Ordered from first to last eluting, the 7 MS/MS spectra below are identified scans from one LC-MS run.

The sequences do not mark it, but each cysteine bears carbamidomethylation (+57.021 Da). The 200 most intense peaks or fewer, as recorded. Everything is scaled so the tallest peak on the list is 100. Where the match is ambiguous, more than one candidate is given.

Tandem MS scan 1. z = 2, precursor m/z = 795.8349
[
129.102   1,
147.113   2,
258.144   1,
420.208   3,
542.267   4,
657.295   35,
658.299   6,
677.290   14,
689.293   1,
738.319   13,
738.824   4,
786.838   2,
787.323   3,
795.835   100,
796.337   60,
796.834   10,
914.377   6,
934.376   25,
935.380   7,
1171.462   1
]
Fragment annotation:
mz,ion
129.102,y1-H2O
147.113,y1
258.144,y2-H2O
420.208,y4
542.267,b5
657.295,b6
658.299,b6 M+1
677.290,y6
738.319,y13 2+
738.824,y13 2+ M+1
787.323,precursor-NH3 2+
795.835,precursor 2+
796.337,precursor 2+ M+1
796.834,precursor 2+ M+2
914.377,b8
934.376,y8
935.380,y8 M+1
1171.462,b10
Possible peptides:
  DVGRNDPCPCGSEK: probable

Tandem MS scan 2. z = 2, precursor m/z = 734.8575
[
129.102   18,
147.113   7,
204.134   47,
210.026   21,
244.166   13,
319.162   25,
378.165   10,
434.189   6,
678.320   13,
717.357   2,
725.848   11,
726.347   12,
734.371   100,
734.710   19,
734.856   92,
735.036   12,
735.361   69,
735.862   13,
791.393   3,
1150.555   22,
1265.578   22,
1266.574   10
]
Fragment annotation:
mz,ion
129.102,y1-H2O
147.113,y1
204.134,y2
319.162,y3
434.189,y4
678.320,b5
725.848,precursor-H2O 2+
726.347,precursor-NH3 2+
734.856,precursor 2+
735.361,precursor 2+ M+1
735.862,precursor 2+ M+2
791.393,y7
1150.555,b9
1265.578,b10
1266.574,b10 M+1
Possible peptides:
  RYTQEPFLDDGK: probable

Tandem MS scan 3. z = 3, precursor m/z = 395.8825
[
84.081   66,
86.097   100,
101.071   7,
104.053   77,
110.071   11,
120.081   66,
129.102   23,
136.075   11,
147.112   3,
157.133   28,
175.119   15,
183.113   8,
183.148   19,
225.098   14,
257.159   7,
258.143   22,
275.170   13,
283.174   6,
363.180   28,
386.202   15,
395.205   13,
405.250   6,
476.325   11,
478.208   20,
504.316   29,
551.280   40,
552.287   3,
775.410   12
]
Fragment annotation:
mz,ion
84.081,K-NH3 immonium
86.097,L/I immonium
101.071,Q immonium
104.053,M immonium
120.081,F immonium
129.102,y1-H2O
136.075,Y immonium
147.112,y1
257.159,y2-H2O
258.143,y2-NH3
275.170,y2
386.202,y3-H2O
405.250,b3
476.325,a4
504.316,b4
551.280,y4
552.287,y4 M+1
Possible peptides:
  KIYVMFEQK: confident

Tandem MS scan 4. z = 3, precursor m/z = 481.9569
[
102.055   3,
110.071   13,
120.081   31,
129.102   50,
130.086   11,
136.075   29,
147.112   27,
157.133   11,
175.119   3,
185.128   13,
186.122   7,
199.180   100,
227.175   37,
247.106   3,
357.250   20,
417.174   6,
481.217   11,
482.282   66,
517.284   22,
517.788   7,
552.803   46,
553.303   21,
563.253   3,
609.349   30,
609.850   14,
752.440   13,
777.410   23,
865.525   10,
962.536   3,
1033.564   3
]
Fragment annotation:
mz,ion
120.081,F immonium
129.102,y1-H2O
130.086,y1-NH3
147.112,y1
157.133,int. IA-CO
185.128,int. IA
186.122,int. GK
199.180,a2
227.175,b2
357.250,y3
517.284,y10 2+
517.788,y10 2+ M+1
552.803,y11 2+
553.303,y11 2+ M+1
609.349,y12 2+
609.850,y12 2+ M+1
777.410,y7
1033.564,y10
Possible peptides:
  LLIAAGKDFSAPIK: confident

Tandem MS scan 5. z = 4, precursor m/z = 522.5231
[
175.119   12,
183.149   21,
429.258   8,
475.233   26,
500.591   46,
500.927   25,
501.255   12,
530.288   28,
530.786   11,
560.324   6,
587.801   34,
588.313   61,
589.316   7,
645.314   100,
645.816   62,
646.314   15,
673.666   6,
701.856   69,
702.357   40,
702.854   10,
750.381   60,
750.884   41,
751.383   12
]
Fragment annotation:
mz,ion
175.119,y1
429.258,y7 2+
475.233,b5
500.591,y13 3+
500.927,y13 3+ M+1
530.288,y9 2+
530.786,y9 2+ M+1
560.324,a6
587.801,y10 2+
588.313,b6
589.316,b6 M+1
645.314,y11 2+
645.816,y11 2+ M+1
646.314,y11 2+ M+2
701.856,y12 2+
702.357,y12 2+ M+1
702.854,y12 2+ M+2
750.381,y13 2+
750.884,y13 2+ M+1
751.383,y13 2+ M+2
Possible peptides:
  KMSAGIPLDDSDRAGWLVR: probable

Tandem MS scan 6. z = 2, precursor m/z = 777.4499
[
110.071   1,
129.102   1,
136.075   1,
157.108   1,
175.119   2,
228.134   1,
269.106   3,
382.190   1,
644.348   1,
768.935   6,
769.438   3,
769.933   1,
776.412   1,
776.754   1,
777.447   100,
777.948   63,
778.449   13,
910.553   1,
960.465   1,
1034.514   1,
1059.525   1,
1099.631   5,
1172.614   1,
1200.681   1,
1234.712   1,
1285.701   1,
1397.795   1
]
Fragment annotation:
mz,ion
136.075,Y immonium
157.108,y1-H2O
175.119,y1
228.134,int. NL
644.348,b5
768.935,precursor-NH3 2+
769.438,precursor-NH3 2+ M+1
769.933,precursor-NH3 2+ M+2
777.447,precursor 2+
777.948,precursor 2+ M+1
778.449,precursor 2+ M+2
910.553,y9
1234.712,y12
1397.795,y13
Possible peptides:
  RYPNLPIQIGGGIR: probable

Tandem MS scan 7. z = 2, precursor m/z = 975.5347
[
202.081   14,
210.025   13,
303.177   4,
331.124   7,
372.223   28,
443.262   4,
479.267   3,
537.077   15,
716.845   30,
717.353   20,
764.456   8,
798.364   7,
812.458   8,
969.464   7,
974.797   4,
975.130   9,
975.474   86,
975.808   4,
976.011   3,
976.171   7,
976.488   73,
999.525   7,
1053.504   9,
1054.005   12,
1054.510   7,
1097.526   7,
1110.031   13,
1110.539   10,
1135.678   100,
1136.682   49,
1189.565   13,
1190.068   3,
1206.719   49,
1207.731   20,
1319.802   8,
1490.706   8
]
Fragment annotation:
mz,ion
202.081,int. SN
331.124,int. SNE
372.223,y4
443.262,y5
798.364,b8-NH3
812.458,y9
1135.678,y12
1136.682,y12 M+1
1206.719,y13
1207.731,y13 M+1
1319.802,y14
Possible peptides:
  ATSNEQLAPLIVQAAAPGAK: probable

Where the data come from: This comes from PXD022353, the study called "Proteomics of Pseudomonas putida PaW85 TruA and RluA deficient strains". This one is from Pseudomonas putida KT2440. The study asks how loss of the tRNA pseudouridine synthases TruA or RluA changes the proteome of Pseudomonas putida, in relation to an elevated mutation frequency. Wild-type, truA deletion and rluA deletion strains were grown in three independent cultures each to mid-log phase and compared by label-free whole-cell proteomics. The sample: strain: PaW85 (KT2440 isogenic); material: whole cells; genotype: truA deletion; medium: M9 glucose + casamino acids; time: mid-log phase. The sample was digested using trypsin. Data acquired on LTQ Orbitrap XL.